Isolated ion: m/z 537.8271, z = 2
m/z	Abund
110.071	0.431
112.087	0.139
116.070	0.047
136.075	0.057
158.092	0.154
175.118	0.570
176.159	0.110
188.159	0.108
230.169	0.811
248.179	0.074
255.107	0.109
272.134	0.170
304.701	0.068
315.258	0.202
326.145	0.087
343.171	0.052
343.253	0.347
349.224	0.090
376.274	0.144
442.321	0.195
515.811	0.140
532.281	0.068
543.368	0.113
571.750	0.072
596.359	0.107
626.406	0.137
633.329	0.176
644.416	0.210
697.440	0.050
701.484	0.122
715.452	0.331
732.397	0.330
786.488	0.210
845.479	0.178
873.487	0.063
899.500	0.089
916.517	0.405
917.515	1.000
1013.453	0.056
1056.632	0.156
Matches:
1. [+229.1629]-LVTTAANR, 0.99
PTMs: a TMT 6/10/11-plex tag on the N-terminus | Chemical formula: C43[13C]4H84N13[15N]O14 | Matched intensity: 53% | Bonds covered: 7 of 7 | Neutral mass: 1073.640 Da | Order not shown by the fragments: none
Annotation:
m/z 230.169: tag ion
m/z 175.118: y1+
m/z 343.253: b1+
m/z 715.452: b5+
m/z 732.397: y7+
m/z 786.488: b6+
m/z 644.416: b4+
m/z 315.258: a1+
m/z 442.321: b2+
m/z 633.329: y6+
m/z 272.134: y2-NH3+
m/z 158.092: y1-NH3+
m/z 112.087: Imm-R-NH3
m/z 626.406: b4-H2O+
m/z 543.368: b3+
m/z 532.281: y5+
m/z 343.171: y3-NH3+
m/z 697.440: b5-H2O+

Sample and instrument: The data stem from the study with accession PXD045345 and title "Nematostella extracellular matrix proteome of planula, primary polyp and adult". Origin (species): Nematostella vectensis. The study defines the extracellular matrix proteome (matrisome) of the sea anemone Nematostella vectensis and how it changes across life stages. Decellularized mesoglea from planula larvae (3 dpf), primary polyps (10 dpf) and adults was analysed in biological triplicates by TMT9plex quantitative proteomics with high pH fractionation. Mesoglea decellularized with N-lauryl-sarcosinate and water washes; proteins solubilized in 1 M DTT at 90 °C, TCA precipitated, SP3 trypsin digestion, TMT10plex labelling pooled as TMT9plex, offline high pH RP fractionation, LC-MS/MS on Q Exactive. Conditions of this sample: material: decellularized mesoglea (extracellular matrix). Protein cleavage by trypsin. Measured on Q Exactive.